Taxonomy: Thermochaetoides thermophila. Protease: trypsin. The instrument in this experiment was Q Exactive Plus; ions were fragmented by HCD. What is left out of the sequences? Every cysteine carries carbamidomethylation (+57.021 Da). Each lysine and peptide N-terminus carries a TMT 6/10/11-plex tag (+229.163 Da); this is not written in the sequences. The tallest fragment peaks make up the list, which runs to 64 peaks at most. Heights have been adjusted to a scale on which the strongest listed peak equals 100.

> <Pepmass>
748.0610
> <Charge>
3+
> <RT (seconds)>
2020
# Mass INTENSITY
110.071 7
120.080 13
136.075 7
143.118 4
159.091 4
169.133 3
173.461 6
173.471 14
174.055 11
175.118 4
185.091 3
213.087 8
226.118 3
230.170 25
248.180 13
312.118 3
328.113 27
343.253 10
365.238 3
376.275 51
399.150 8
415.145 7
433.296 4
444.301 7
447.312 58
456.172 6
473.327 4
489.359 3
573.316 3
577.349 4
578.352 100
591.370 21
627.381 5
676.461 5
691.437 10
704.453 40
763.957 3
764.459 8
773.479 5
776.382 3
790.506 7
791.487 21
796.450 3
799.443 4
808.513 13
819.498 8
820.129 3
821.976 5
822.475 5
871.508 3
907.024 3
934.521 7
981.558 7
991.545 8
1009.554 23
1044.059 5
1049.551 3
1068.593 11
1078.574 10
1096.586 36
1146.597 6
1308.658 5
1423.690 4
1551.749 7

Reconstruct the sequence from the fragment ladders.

From precursor m/z 748.0610 and charge 3+, the neutral mass comes to 2241.161 Da.

The y ions, taken from the C-terminus, build up from water plus a proton (19.018):
y1 376.275: +357.257 = K(+229.16)
y2 447.312: +71.037 = A
y3 578.352: +131.040 = M
y4 691.437: +113.085 = L/I
y(n) 819.498: +128.061 = a gap (could be Q, or A + G, in either order)
y(n) 934.521: +115.023 = D
y(n) 1049.551: +115.030 = D
y(n) 1146.597: +97.046 = P
Subtract the last y ion from the whole peptide (MH+): 1095.57 = residues left unassigned

b ladder, starting at 1.007 for a proton, read from the N-terminus:
b1 343.253: +342.246 = L/I with the terminal +229.16
b2 444.301: +101.048 = T
b3 591.370: +147.069 = F
b4 704.453: +113.083 = L/I
b5 791.487: +87.034 = S
b(n) 1009.554: +218.067 = a gap (could be A + M(+15.99), or M + S, in either order)
b(n) 1096.586: +87.032 = S
b(n) 1308.658: +212.072 = a gap (could be D + P, in either order)
b(n) 1423.690: +115.032 = D
b(n) 1551.749: +128.059 = a gap (could be Q, or A + G, in either order)

These singly charged ions give only part of the sequence: LTFLS<gap 218.067>SPDD<gap 128.059>LMAK. L is written for L/I.

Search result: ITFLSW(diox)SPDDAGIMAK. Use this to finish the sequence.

218.067 Da is W(diox), whose residues add up to 218.069.
128.059 Da is AG, whose residues add up to 128.059.
Its calculated mass is 2241.176 Da, and the precursor gives 2241.161.

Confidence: 90%
Fragment annotation: 120.080 = Imm-F; 159.091 = Imm-W; 185.091 = SP internal; 213.087 = PD internal; 230.170 = cleaved tag; 328.113 = PDD internal; 343.253 = b1; 376.275 = y1; 399.150 = PDDA internal; 415.145 = SPDD internal; 444.301 = b2; 447.312 = y2; 456.172 = PDDAG internal; 578.352 = y3; 591.370 = b3; 676.461 = a4; 691.437 = y4; 704.453 = b4; 773.479 = b5-H2O; 791.487 = b5; 819.498 = y6; 934.521 = y7; 981.558 = a6; 991.545 = b6-H2O; 1009.554 = b6; 1049.551 = y8; 1068.593 = a7; 1078.574 = b7-H2O; 1096.586 = b7; 1146.597 = y9; 1308.658 = b9; 1423.690 = b10; 1551.749 = b12